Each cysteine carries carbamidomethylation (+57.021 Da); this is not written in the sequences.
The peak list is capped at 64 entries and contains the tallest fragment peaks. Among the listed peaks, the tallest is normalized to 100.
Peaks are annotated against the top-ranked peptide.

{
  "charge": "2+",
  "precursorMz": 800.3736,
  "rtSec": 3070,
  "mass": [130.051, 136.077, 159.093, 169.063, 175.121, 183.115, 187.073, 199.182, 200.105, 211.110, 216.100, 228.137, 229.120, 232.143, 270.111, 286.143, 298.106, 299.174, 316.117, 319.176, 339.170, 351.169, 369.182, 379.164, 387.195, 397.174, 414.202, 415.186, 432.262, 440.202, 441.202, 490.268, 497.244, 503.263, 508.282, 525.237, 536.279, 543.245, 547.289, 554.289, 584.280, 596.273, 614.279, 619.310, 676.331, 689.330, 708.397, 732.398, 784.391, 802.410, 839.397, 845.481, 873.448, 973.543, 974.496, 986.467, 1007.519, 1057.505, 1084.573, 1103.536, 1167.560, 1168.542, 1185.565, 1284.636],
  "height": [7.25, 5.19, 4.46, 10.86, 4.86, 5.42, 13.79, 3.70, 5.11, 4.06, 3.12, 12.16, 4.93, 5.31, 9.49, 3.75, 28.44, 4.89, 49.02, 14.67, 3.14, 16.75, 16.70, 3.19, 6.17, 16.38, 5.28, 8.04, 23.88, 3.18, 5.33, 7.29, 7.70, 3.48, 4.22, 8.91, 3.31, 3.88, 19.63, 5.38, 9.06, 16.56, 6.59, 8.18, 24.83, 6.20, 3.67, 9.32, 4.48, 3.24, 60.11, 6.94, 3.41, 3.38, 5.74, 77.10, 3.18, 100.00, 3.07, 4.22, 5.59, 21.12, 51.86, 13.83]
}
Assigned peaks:
136.077 immonium Y
169.063 b2-H2O
175.121 y1
187.073 b2
200.105 int QA
211.110 int EV-H2O
228.137 int VQ
229.120 int EV
232.143 y2
286.143 int GEV
298.106 b3-H2O
299.174 int VQA
316.117 b3
319.176 y3
397.174 b4-H2O
414.202 int GEVQ
415.186 b4
432.262 y4
525.237 b5-H2O
543.245 b5
547.289 y5
584.280 y10-H2O 2+
596.273 b6-H2O
614.279 b6
676.331 y6
839.397 y7
986.467 y8
1057.505 y9
1167.560 y10-H2O
1168.542 y10-NH3
1185.565 y10
1284.636 y11
Likeliest peptide: EGEVQAFYEDLSGR
Confidence: high, 99%
Other candidates: nothing close
PTMs: none; Monoisotopic mass: 1598.7213 Da; Mass error: +7.1 ppm; Share of listed intensity explained: 78%; Bonds covered: 12 of 13; Source protein: Protein Aster-B (GRAMD1B, Q3KR37); Protein positions: 361-374; Species: Homo sapiens; Neutral mass: 1598.733 Da; Residues whose order the peaks leave open: E1-G2

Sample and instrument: In terms of species, the sample is from Homo sapiens. Acquired with HCD fragmentation.